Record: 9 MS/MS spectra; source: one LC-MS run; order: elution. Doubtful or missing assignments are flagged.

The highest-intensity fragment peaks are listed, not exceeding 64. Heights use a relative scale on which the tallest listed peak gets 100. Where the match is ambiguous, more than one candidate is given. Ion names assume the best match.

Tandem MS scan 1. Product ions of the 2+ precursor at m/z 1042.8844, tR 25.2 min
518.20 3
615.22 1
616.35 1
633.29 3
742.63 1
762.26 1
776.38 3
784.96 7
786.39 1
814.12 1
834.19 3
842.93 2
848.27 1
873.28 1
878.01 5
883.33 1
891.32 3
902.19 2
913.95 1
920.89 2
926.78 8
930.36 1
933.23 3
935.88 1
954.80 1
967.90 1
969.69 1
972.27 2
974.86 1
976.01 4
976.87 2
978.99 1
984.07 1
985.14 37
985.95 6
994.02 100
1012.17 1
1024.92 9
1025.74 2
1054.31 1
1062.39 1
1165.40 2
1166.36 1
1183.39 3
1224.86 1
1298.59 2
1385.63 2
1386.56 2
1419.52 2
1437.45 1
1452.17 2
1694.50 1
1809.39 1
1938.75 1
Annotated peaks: y4 518.20; y5 633.29; y6 762.26; y7 891.32; y9 1183.39; y13++ 834.19; y15++ 926.78; b8 902.19; y13-H3PO4++ 784.96; y15-H3PO4++ 878.01; b9-H3PO4 933.23; b16-H3PO4++ 920.89; precursor-H3PO4++ 994.02
Peptide candidates:
1. TMADNS[+79.9663]SDEYEEDNKEK [fairly high, 90%]
2. TMADNSS[+79.9663]DEYEEDNKEK [very low, 10%]
The fragments leave the site open.
Modifications: phosphorylation on S6
Mass error: -1.1 ppm
Matched intensity: 57%
Organism: Mus musculus
Observed mass: 2083.754 Da

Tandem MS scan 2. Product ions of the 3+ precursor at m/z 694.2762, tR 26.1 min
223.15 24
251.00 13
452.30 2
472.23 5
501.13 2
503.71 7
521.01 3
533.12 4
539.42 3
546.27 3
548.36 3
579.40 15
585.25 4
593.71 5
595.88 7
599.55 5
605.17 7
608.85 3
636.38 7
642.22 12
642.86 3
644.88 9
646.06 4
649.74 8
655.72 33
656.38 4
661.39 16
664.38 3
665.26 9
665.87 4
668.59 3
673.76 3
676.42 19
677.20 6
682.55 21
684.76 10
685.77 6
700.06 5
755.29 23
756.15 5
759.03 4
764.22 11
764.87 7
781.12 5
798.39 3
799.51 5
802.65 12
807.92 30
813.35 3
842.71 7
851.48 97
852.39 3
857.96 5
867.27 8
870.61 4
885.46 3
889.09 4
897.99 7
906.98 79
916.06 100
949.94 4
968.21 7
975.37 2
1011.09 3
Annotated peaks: y6 755.29; y11++ 642.22; y13++ 764.22; y14++ 807.92; y15++ 851.48; y16++ 916.06; b2 251.00; b7 798.39; y14-H3PO4++ 759.03; y15-H3PO4++ 802.65; y16-H3PO4++ 867.27; y16-H2O++ 906.98; b6-H2O 665.26; a2 223.15; y6 M+1 756.15
Peptide candidates:
1. SYESSEDC[+57.0215]PEAASS[+79.9663]PTRK [fairly high, 85%]
2. SYESSEDC[+57.0215]PEAAS[+79.9663]SPTRK [very low, 10%]
The fragments leave the site open.
Modifications: carbamidomethylation on C8 and phosphorylation on S14
Mass error: -1.2 ppm
Matched intensity: 58%
Organism: Mus musculus
Observed mass: 2079.807 Da

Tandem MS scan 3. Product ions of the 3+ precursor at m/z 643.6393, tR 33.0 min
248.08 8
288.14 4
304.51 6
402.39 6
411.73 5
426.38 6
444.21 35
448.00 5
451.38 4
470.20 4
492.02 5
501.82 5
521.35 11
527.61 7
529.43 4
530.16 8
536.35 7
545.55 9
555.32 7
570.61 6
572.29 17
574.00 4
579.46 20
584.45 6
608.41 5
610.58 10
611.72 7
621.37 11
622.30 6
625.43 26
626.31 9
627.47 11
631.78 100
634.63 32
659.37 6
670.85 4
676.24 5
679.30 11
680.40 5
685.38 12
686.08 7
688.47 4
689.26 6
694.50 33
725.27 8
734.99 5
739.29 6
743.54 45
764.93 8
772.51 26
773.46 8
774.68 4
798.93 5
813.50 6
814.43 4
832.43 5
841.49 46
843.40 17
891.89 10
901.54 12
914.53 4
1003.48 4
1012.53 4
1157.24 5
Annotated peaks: y4 444.21; y5 572.29; y6 685.38; y7 772.51; y8 901.54; y8++ 451.38; y9++ 501.82; y10++ 545.55; y15++ 841.49; b2 248.08; b10++ 579.46; b12++ 679.30; b13++ 743.54; b16++ 891.89; b10-H3PO4++ 530.16; b11-H3PO4++ 574.00; b13-H3PO4++ 694.50; b16-H3PO4++ 843.40; a6 725.27; y7 M+1 773.46
Peptide candidates:
1. SC[+57.0215]IKS[+79.9663]PSSTESLQPTVK [medium, 70%]
2. SC[+57.0215]IKSPSS[+79.9663]TESLQPTVK [very low, 15%]
3. SC[+57.0215]IKSPS[+79.9663]STESLQPTVK [very low, 10%]
The fragments leave the site open.
Organism: Mus musculus
Observed mass: 1927.896 Da

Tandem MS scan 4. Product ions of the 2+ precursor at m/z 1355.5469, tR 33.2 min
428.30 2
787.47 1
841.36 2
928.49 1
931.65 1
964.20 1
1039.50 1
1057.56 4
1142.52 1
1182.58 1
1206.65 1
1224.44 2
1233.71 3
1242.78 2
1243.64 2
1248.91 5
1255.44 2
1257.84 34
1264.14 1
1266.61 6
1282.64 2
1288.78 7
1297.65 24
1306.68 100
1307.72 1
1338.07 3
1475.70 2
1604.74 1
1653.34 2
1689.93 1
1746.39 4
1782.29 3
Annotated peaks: y4 428.30; y9 841.36; y10 928.49; y11 1057.56; b10 1224.44; b24-H3PO4++ 1233.71; precursor-H3PO4++ 1306.68
Peptide candidates:
1. LSKS[+79.9663]GS[+79.9663]EDEMKDADESPGSGDAPLK [fairly high, 85%]
Modifications: phosphorylation on S4 and phosphorylation on S6
Mass error: +1.0 ppm
Matched intensity: 51%
Organism: Mus musculus
Observed mass: 2709.079 Da

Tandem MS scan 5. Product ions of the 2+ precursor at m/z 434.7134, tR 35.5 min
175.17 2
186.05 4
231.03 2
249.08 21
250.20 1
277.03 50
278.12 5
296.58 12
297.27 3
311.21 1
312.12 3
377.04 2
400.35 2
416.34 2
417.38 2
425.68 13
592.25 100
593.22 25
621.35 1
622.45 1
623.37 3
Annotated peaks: none made
Peptide candidates: unidentified
Observed mass: 867.412 Da

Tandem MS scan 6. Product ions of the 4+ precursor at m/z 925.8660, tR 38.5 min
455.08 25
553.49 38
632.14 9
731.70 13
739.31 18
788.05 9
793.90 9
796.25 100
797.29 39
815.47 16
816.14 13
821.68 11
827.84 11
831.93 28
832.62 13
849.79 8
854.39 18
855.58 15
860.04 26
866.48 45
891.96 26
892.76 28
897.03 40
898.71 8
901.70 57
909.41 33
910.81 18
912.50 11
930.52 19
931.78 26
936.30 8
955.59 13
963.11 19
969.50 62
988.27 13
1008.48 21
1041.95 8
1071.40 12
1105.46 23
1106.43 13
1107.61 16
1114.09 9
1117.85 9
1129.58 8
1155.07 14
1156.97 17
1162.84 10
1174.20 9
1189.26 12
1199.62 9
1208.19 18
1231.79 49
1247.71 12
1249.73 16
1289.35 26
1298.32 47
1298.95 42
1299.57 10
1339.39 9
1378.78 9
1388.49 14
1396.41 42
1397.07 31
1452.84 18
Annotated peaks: y6 739.31; y7 796.25; y8 909.41; y9 1008.48; y10 1105.46; y10++ 553.49; y20++ 1071.40; y23+++ 831.93; b8 963.11; b11 1208.19; b23+++ 827.84; b24++ 1298.95; b26++ 1396.41; b28+++ 988.27; b5-H2O 632.14; b24-H3PO4++ 1249.73; b18-H2O++ or b27+++ 969.50; y21++ or b21++ 1155.07; precursor-H3PO4++++ 901.70; y7 M+1 797.29; y10 M+1 1106.43
Peptide candidates:
1. S[+79.9663]QGC[+57.0215]HPESSSAPSS[+79.9663]PDALHTDTADPVLGC[+57.0215]SEESK [very low, 20%]
2. SQGC[+57.0215]HPES[+79.9663]SSAPSS[+79.9663]PDALHTDTADPVLGC[+57.0215]SEESK [very low, 10%]
3. SQGC[+57.0215]HPESS[+79.9663]SAPSS[+79.9663]PDALHTDTADPVLGC[+57.0215]SEESK [very low, 10%]
4. SQGC[+57.0215]HPESSS[+79.9663]APSS[+79.9663]PDALHTDTADPVLGC[+57.0215]SEESK [very low, 10%]
The fragments leave the site open.
Observed mass: 3699.435 Da

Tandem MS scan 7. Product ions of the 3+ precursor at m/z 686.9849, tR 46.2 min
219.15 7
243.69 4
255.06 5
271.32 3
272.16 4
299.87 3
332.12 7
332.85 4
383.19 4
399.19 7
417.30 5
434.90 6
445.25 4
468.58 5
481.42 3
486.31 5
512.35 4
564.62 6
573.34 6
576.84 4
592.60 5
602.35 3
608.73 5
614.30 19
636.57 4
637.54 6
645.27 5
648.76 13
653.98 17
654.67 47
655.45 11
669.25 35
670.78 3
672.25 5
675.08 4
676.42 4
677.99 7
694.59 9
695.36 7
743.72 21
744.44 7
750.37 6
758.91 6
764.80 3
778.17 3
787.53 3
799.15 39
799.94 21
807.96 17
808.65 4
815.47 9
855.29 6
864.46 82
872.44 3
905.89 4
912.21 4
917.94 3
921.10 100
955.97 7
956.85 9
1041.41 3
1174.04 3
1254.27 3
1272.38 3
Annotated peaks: y5 486.31; y10 1041.41; y11++ 564.62; y13 1272.38; y14++ 694.59; y15++ 743.72; y16++ 807.96; y18++ 921.10; y18+++ 614.30; b2 219.15; b4 445.25; b5 573.34; b6 672.25; y14-H3PO4++ 645.27; y16-H3PO4++ 758.91; b17-H3PO4++ or y17-H3PO4++ 815.47; y17++ or b17++ 864.46; b19++ or y19++ 956.85; precursor-H3PO4+++ 654.67
Peptide candidates:
1. FALLQVDSGSGS[+79.9663]DSEPGKGK [very low, 35%]
2. FALLQVDSGSGSDS[+79.9663]EPGKGK [very low, 30%]
3. FALLQVDSGS[+79.9663]GSDSEPGKGK [very low, 20%]
4. FALLQVDS[+79.9663]GSGSDSEPGKGK [very low, 10%]
The fragments leave the site open.
Organism: Mus musculus
Observed mass: 2057.933 Da

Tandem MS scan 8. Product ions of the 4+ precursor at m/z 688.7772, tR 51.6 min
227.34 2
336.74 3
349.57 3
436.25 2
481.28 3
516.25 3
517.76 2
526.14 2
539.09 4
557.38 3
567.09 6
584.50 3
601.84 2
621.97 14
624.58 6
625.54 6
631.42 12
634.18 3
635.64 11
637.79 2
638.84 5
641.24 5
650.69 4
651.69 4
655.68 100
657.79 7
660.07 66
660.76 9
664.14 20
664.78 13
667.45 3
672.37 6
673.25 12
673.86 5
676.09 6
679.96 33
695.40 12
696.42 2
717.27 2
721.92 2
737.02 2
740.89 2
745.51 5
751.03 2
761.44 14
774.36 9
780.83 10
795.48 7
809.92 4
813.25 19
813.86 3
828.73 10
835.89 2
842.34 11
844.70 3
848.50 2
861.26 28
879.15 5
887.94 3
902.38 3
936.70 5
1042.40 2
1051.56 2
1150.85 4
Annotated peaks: y11++ 695.40; y14++ 879.15; y21+++ 842.34; y22+++ 861.26; b13-H2O++ 673.25; y19-H2O+++ or b21-H2O+++ 761.44; y6 or b15++ 813.25
Peptide candidates:
1. GNGS[+79.9663]GGSRENS[+79.9663]TVDFSKVDMNFMR [very low, 30%]
2. GNGS[+79.9663]GGS[+79.9663]RENSTVDFSKVDMNFMR [very low, 20%]
3. GNGSGGS[+79.9663]RENS[+79.9663]TVDFSKVDMNFMR [very low, 15%]
4. GNGS[+79.9663]GGSRENST[+79.9663]VDFSKVDMNFMR [very low, 10%]
The fragments leave the site open.
Observed mass: 2751.080 Da

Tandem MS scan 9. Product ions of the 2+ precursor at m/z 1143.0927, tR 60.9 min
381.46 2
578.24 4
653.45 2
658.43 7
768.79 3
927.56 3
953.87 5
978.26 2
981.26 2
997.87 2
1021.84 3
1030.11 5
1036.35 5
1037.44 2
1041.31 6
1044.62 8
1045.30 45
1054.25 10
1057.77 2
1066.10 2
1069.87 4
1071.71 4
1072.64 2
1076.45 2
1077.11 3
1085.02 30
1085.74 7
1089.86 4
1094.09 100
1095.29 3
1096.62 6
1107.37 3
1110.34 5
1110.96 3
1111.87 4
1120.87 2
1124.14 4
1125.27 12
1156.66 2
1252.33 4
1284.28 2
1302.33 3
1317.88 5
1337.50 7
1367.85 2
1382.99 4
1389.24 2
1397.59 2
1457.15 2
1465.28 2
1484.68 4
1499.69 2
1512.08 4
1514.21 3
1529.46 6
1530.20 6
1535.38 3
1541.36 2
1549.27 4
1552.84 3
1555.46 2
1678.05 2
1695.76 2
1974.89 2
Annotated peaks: y17 1974.89; b13 1499.69; y6-H2O 653.45; y12-H2O 1317.88; y14-H2O 1512.08; b6-H3PO4 658.43; precursor-H3PO4++ 1094.09
Peptide candidates:
1. GPRT[+79.9663]PS[+79.9663]PPPPILEDIILGKK [fairly high, 90%]
Modifications: phosphorylation on T4 and phosphorylation on S6
Mass error: +3.3 ppm
Matched intensity: 30%
Organism: Mus musculus
Observed mass: 2284.171 Da

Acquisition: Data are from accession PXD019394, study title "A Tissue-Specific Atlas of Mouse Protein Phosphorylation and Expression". Sample from Mus musculus. Experimental condition: run type: fraction series; material: testis; extract: phosphopeptides, SCX-IMAC enrichment; fraction: 8. The proteins had been digested by trypsin. The fragmentation method was CID, and the measurements were made on LTQ Orbitrap. MS2 resolution: low (0.5 m/z tolerance).